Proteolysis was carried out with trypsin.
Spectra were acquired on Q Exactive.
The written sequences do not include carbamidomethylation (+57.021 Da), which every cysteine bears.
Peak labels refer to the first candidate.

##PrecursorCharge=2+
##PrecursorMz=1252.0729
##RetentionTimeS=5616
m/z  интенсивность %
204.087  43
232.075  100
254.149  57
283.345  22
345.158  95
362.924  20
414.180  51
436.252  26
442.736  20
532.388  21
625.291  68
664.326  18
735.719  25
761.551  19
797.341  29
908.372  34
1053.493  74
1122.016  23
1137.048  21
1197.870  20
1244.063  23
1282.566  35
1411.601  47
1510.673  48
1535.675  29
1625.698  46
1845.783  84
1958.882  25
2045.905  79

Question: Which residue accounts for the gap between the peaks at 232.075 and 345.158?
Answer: Taking the difference yields 113.083, in agreement with leucine or isoleucine (L/I), residue mass 113.084.

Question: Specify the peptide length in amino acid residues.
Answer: Peptide length = 22 residues.

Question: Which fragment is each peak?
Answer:
- b2, 232.075
- b3, 345.158
- y16, 1845.783
- y18, 2045.905
- y9, 1053.493
- y5, 625.291
- y13, 1510.673
- y12, 1411.601
- y14, 1625.698
- y11, 1282.566
- y8-NH3, 908.372
- y7, 797.341
- y17, 1958.882

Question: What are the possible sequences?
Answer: ACLISLGYDVENDKQGDSEFSR, confident, 99%

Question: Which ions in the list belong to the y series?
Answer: y5, y7, y9, y11, y12, y13, y14, y16, y17 and y18.